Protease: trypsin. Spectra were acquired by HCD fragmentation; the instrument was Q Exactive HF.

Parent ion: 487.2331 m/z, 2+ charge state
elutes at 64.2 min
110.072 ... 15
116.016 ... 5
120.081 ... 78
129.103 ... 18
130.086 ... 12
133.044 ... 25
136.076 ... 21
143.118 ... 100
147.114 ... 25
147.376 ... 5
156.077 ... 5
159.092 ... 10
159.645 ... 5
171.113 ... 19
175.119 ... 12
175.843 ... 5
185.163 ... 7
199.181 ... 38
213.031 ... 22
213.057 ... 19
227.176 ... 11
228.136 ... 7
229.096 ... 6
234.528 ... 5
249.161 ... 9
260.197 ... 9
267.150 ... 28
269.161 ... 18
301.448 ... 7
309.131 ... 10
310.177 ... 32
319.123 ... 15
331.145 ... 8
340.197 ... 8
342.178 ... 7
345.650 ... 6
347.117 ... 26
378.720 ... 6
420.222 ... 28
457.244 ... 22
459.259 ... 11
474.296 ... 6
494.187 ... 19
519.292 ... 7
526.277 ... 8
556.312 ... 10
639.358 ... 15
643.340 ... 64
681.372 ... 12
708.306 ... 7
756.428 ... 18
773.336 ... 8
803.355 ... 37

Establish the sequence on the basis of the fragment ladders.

Since the precursor at m/z 487.2331 has charge 2+, its neutral mass is 972.452 Da.

y series from the C-terminal end, starting value H2O + H+ (19.018):
y1 147.114: +128.096 = K
y2 310.177: +163.063 = Y
y3 457.244: +147.067 = F
y5 803.355: +346.111 = a gap that may be C(+57.02) + W (this step gives no order)
What remains between the final y ion and the whole peptide (MH+)? 170.10 = a gap that may be A + V, or G + L/I (this step gives no order)

From the N-terminus, the b series, with one proton (1.007) as its origin:
b2 171.113: +170.106 = a gap that may be A + V, or G + L/I (this step gives no order)
b3 331.145: +160.032 = C(+57.02)

b 331.145 plus y 457.244 differs from the neutral mass plus two protons by 186.08 = W

Together the steps give <170.106>C(cam)WFYK, with each open stretch written as its mass.

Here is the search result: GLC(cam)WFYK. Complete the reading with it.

170.106 = GL (calculated 170.106)
The whole peptide comes to 972.453 Da, against 972.452 measured.

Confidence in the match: 0.98
Peak identities: 143.118: a2; 120.081: immonium F; 803.355: y5; 310.177: y2; 133.044: immonium C(cam); 147.114: y1; 457.244: y3; 136.076: immonium Y; 494.187: int(C(cam)WF); 171.113: b2; 129.103: y1-H2O; 130.086: y1-NH3; 159.092: immonium W; 331.145: b3